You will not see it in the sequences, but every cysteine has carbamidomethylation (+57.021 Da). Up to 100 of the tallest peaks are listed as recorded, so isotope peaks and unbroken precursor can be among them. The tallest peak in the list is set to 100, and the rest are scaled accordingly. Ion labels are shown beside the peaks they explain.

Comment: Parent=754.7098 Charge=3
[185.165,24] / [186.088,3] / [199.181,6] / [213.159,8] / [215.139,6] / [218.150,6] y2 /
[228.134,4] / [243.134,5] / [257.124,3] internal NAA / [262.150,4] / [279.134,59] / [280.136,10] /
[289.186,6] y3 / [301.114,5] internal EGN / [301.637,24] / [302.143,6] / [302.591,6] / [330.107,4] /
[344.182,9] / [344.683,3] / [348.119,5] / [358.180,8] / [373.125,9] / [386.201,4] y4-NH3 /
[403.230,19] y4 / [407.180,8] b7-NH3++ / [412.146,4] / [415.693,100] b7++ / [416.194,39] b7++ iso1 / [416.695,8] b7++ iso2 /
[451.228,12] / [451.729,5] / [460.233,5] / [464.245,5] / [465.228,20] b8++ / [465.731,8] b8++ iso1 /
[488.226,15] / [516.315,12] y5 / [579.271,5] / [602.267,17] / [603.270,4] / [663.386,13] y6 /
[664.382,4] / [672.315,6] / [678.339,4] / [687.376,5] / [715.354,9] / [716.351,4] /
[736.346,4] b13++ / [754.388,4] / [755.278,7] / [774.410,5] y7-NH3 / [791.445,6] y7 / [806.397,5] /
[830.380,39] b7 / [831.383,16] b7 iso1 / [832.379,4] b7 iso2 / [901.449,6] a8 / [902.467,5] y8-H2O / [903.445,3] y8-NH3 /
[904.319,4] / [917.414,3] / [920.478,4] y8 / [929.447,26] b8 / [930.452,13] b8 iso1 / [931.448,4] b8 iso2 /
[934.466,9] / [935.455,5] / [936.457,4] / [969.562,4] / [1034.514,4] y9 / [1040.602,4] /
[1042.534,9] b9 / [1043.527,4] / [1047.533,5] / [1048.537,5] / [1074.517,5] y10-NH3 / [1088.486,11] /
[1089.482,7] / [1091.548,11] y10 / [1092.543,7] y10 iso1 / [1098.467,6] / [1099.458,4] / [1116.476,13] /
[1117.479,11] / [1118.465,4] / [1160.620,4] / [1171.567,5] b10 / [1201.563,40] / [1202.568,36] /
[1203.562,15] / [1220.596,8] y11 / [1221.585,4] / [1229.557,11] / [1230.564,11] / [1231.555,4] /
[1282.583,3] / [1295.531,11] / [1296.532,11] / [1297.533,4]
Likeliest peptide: LGEHNIKVLEGNEQFINAAK, carrying a calcium ion in place of two protons (+37.947 Da) at an undetermined site [fairly confident, 90%]
Observed mass: 2261.108 Da

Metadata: Peptides were produced with trypsin as the protease. Spectra from Q Exactive HF, fragmentation method HCD.